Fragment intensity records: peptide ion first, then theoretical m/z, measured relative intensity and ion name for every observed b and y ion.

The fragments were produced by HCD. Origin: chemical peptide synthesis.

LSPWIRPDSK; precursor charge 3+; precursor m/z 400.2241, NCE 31
[147.113, 204] [y1] [201.123, 363] [b2] [234.145, 782] [y2]
[301.666, 10] [y5(2+)] [349.172, 14] [y3] [358.208, 80] [y6(2+)]
[446.225, 48] [y4] [451.248, 226] [y7(2+)] [483.264, 28] [b8(2+)]
[484.255, 15] [b4] [499.775, 1000] [y8(2+)] [543.291, 215] [y9(2+)]
[602.326, 100] [y5] [715.410, 302] [y6] [901.489, 285] [y7]

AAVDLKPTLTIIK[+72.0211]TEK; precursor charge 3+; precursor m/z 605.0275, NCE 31
[143.081, 932] [b2] [147.113, 176] [y1] [242.150, 108] [b3]
[276.155, 134] [y2] [299.682, 10] [b6(2+)] [345.705, 91] [y5(2+)]
[377.203, 385] [y3] [398.732, 5] [b8(2+)] [402.247, 59] [y6(2+)]
[452.771, 13] [y7(2+)] [470.261, 105] [b5] [562.340, 64] [b11(2+)]
[577.319, 581] [y4] [598.356, 138] [b6] [608.363, 71] [y10(2+)]
[672.411, 134] [y11(2+)] [690.403, 1000] [y5] [728.953, 138] [y12(2+)]
[769.464, 48] [b14(2+)] [786.466, 89] [y13(2+)] [796.456, 284] [b8]
[803.487, 346] [y6] [836.001, 240] [y14(2+)] [871.519, 39] [y15(2+)]
[904.535, 501] [y7] [909.540, 138] [b9] [1010.588, 121] [b10]
[1017.619, 22] [y8] [1118.667, 4] [y9] [1123.672, 38] [b11]
[1215.719, 925] [y10]

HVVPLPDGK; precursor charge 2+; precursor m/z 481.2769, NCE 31
[147.113, 305] [y1] [204.134, 650] [y2] [217.132, 6] [b4(2+)]
[237.135, 1000] [b2] [265.153, 3] [y5(2+)] [273.674, 9] [b5(2+)]
[313.679, 28] [y6(2+)] [336.203, 499] [b3] [379.713, 13] [b7(2+)]
[408.224, 4] [b8(2+)] [416.214, 825] [y4] [433.256, 49] [b4]
[529.298, 67] [y5] [546.340, 107] [b5] [626.351, 554] [y6]
[725.419, 588] [y7] [758.420, 115] [b7] [815.441, 43] [b8]
[824.488, 128] [y8]

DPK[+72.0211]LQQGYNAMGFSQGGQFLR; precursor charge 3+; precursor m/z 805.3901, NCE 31
[175.119, 390] [y1] [213.087, 57] [b2] [288.203, 88] [y2]
[327.676, 15] [b5(2+)] [391.706, 12] [b6(2+)] [403.219, 9] [y7(2+)]
[413.203, 561] [b3] [420.217, 110] [b7(2+)] [435.271, 126] [y3]
[501.748, 51] [b8(2+)] [526.287, 264] [b4] [558.770, 70] [b9(2+)]
[563.330, 48] [y4] [594.288, 333] [b10(2+)] [620.352, 156] [y5]
[649.819, 41] [y12(2+)] [654.346, 202] [b5] [659.808, 58] [b11(2+)]
[677.373, 811] [y6] [688.319, 34] [b12(2+)] [706.841, 28] [y13(2+)]
[782.404, 160] [b6] [788.372, 25] [y14(2+)] [805.432, 1000] [y7]
[839.426, 220] [b7] [869.399, 6] [b15(2+)] [892.464, 627] [y8]
[1001.484, 12] [y18(2+)] [1002.489, 176] [b8] [1039.532, 195] [y9]
[1096.553, 809] [y10] [1116.532, 86] [b9] [1187.569, 236] [b10]
[1227.594, 169] [y11] [1298.631, 100] [y12] [1318.610, 20] [b11]
[1375.631, 51] [b12] [1412.674, 26] [y13] [1632.759, 22] [y15]

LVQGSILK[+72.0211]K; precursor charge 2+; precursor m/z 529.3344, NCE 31
[147.113, 483] [y1] [213.160, 750] [b2] [287.202, 22] [y4(2+)]
[330.718, 32] [y5(2+)] [341.218, 141] [b3] [347.229, 701] [y2]
[398.240, 22] [b4] [423.258, 160] [y7(2+)] [456.282, 16] [b8(2+)]
[460.313, 685] [y3] [472.792, 52] [y8(2+)] [485.272, 7] [b5]
[573.397, 153] [y4] [598.356, 12] [b6] [660.429, 174] [y5]
[711.440, 5] [b7] [717.451, 982] [y6] [845.509, 1000] [y7]
[944.578, 126] [y8]

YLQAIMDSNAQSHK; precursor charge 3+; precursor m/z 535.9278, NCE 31
[147.113, 1000] [y1] [277.155, 664] [b2] [371.204, 162] [y3]
[386.191, 424] [y7(2+)] [405.213, 286] [b3] [443.704, 100] [y8(2+)]
[476.250, 181] [b4] [499.262, 145] [y4] [509.225, 688] [y9(2+)]
[565.767, 63] [y10(2+)] [570.299, 131] [y5] [601.285, 238] [y11(2+)]
[665.314, 164] [y12(2+)] [684.342, 172] [y6] [720.375, 13] [b6]
[721.856, 150] [y13(2+)] [730.335, 17] [b13(2+)] [771.374, 357] [y7]
[835.402, 29] [b7] [886.401, 217] [y8] [1017.442, 351] [y9]
[1130.526, 247] [y10] [1201.563, 102] [y11]

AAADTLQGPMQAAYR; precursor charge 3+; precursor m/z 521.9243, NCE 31
[143.081, 707] [b2] [175.119, 569] [y1] [214.119, 322] [b3]
[329.146, 383] [b4] [338.182, 273] [y2] [370.181, 39] [y6(2+)]
[409.219, 625] [y3] [418.708, 220] [y7(2+)] [430.193, 117] [b5]
[447.219, 109] [y8(2+)] [480.257, 850] [y4] [511.248, 38] [y9(2+)]
[543.277, 262] [b6] [608.315, 1000] [y5] [618.314, 147] [y11(2+)]
[711.346, 72] [y13(2+)] [728.357, 121] [b8] [739.356, 479] [y6]
[825.410, 45] [b9] [836.408, 213] [y7] [893.430, 963] [y8]
[956.451, 16] [b10] [1021.488, 279] [y9]

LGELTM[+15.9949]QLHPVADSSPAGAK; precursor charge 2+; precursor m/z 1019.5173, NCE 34
[147.113, 137] [y1] [218.150, 82] [y2] [275.171, 180] [y3]
[300.155, 256] [b3] [346.208, 71] [y4] [443.261, 564] [y5]
[530.293, 73] [y6] [617.325, 275] [y7] [732.352, 75] [y8]
[789.381, 124] [b7] [803.389, 213] [y9] [999.511, 1000] [y11]
[1039.524, 173] [b9] [1136.569, 348] [y12] [1136.577, 348] [b10]
[1235.645, 66] [b11] [1249.654, 166] [y13] [1377.712, 71] [y14]

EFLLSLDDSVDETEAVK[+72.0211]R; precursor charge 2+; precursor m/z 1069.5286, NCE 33
[175.119, 489] [y1] [277.118, 566] [b2] [375.235, 179] [y2]
[390.202, 1000] [b3] [545.341, 101] [y4] [775.431, 130] [y6]
[904.473, 678] [y7] [1005.007, 158] [y17(2+)] [1019.500, 252] [y8]
[1020.488, 105] [b9] [1118.569, 229] [y9] [1205.601, 304] [y10]
[1320.628, 203] [y11] [1435.655, 333] [y12] [1548.739, 148] [y13]
[1635.771, 468] [y14]